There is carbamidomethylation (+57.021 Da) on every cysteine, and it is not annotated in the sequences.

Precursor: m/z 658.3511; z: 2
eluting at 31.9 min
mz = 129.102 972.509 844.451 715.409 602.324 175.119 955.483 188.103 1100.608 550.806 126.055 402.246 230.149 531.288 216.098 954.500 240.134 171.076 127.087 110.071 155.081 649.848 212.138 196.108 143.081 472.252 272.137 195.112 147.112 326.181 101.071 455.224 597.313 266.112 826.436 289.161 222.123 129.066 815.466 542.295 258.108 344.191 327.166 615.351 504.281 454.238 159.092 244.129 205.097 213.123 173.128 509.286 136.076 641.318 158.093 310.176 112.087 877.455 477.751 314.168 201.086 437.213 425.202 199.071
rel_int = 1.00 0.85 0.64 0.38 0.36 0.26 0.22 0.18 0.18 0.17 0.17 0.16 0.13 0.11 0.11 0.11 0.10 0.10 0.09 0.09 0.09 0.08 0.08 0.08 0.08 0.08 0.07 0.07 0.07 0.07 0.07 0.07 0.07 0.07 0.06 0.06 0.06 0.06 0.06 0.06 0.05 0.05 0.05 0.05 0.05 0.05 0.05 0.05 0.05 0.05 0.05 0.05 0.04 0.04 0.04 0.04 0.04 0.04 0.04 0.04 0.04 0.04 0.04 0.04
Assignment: NTKQEIAEINR
How sure: 0.99
Close rivals: none
Calculated mass: 1314.6892 Da; Bonds covered: 9 of 10; Precursor neutral mass: 1314.688 Da
Assignments: y8 (972.509); y7 (844.451); y6 (715.409); y5 (602.324); y1 (175.119); y8-NH3 (955.483); a2 (188.103); y9 (1100.608); y9++ (550.806); y3 (402.246); internal TK (230.149); y4 (531.288); b2 (216.098); y8-H2O (954.500); internal TK-H2O (212.138); b4 (472.252); y2-NH3 (272.137); b3-H2O (326.181); Imm-Q (101.071); b4-NH3 (455.224); y7-H2O (826.436); y2 (289.161); y9-NH3++ (542.295); internal QE (258.108); b3 (344.191); b3-NH3 (327.166); b4-H2O (454.238); y1-NH3 (158.093); Imm-R-NH3 (112.087); y8-H2O++ (477.751); internal EIA (314.168); internal AE (201.086); b2-NH3 (199.071)

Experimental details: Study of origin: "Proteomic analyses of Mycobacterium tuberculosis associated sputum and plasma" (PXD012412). The study covers Mycobacterium tuberculosis and Homo sapiens. The sample: extract: FASP tryptic digest. Cleaved with trypsin. The instrument in this experiment was Q Exactive; ions were fragmented by HCD.